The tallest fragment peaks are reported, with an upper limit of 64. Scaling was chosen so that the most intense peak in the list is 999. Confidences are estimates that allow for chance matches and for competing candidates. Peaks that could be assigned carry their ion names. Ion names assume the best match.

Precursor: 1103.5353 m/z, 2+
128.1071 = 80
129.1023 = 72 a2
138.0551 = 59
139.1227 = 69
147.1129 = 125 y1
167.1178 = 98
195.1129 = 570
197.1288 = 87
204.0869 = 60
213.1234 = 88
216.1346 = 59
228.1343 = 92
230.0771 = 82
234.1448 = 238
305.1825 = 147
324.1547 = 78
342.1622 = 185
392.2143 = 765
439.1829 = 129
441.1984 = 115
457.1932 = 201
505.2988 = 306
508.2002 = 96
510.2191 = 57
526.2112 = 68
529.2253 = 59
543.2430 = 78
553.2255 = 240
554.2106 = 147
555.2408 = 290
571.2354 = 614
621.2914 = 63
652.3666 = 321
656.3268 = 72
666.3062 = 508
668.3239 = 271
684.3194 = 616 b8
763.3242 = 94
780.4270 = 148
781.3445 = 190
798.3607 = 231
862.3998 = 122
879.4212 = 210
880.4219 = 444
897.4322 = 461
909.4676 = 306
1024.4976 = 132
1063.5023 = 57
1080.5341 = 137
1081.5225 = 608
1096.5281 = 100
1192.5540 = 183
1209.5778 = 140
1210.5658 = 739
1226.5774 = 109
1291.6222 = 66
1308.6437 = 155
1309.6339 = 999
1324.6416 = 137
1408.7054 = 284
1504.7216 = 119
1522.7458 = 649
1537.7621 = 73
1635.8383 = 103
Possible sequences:
  GVGTPANSLEFSDPCPEAREK as its M+2 isotope 45%
  something else 55%
Observed mass: 2205.056 Da (M+2 peak)

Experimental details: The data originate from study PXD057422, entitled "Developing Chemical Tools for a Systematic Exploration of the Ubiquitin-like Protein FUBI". The sample was sourced from Homo sapiens. The sample: strain: HEK293T; material: cell lysate pulldown; extract: neutravidin affinity pulldown. The sample was digested using trypsin. MS used: Orbitrap Exploris 480. Fragment peaks have been charge-reduced to 1+ wherever their charge could be determined.